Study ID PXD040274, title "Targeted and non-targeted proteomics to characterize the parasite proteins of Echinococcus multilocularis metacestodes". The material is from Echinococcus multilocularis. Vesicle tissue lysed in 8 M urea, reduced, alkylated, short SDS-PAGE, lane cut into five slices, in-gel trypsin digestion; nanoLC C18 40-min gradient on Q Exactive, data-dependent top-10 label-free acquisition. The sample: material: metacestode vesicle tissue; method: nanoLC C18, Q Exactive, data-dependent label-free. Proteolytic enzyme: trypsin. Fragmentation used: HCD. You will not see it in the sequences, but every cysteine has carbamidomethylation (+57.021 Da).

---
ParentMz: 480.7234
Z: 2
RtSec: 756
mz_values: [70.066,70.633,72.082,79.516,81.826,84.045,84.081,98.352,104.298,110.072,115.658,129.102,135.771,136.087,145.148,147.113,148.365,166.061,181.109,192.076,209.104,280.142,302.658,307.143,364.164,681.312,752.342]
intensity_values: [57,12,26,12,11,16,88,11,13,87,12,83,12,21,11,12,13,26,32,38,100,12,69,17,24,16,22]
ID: AHASMVGCK
Certainty: 99%
Modified residues: only the fixed ones | Elemental formula: C38H65N13O12S2 | Error: +0.6 ppm | Explained intensity: 61% | Cleavages seen: 5 of 8 | Protein match: Phosphoglycerate kinase (EmuJ_001043100, A0A068YDR2) | Taxon: Echinococcus multilocularis | Neutral mass: 959.432 Da
Annotated peaks:
72.082	imm. V
84.081	imm. K-NH3
110.072	imm. H
129.102	y1-H2O
147.113	y1
181.109	a2
209.104	b2
280.142	b3
307.143	y2
364.164	y3
681.312	y6
752.342	y7